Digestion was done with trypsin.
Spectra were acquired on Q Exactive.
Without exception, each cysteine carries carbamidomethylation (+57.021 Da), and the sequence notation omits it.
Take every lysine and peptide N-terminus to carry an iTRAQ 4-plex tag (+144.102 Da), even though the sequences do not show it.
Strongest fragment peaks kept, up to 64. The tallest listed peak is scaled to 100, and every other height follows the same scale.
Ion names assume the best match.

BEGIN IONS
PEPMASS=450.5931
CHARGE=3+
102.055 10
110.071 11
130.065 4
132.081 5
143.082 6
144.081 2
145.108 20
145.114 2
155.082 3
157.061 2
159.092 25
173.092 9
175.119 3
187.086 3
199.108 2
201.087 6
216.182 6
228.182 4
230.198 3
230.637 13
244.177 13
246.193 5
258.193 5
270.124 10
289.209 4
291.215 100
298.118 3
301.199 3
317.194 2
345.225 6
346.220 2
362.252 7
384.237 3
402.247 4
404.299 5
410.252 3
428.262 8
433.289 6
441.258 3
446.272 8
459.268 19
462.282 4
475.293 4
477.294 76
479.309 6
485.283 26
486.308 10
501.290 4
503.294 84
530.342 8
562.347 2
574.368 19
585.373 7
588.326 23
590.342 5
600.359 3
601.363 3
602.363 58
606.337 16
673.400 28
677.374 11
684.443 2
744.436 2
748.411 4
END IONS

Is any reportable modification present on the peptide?
No.

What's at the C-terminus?
K = lysine.

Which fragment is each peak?
y(1) = 291.215, b(4) = 503.294, y(2) = 477.294, b(5) = 602.363, b(6) = 673.400, b(4)-18 = 485.283, imm(W) = 159.092, y(3)-18 = 588.326, tag ion = 145.108, a(5) = 574.368, y(3) = 606.337, y(2)-17(2+) = 230.637, b(1) = 244.177, y(4) = 677.374, imm(E) = 102.055, internal AE-28 = 173.092, b(3)-18 = 428.262, b(3) = 446.272, internal AA = 143.082, b(2) = 345.225, a(1) = 216.182, internal AE = 201.087, y(5) = 748.411, b(7) = 744.436

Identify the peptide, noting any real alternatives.
VTTGVAAEWK
Certainty: very high, 99%

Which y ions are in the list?
y1, y2, y3, y4 and y5.

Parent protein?
NADH-ubiquinone oxidoreductase 75 kDa subunit, mitochondrial (Ndufs1, Q91VD9), residues 502 to 511.

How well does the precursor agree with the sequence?
Against the calculated m/z of 450.5938, the error is -1.5 ppm.

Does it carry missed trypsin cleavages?
Zero.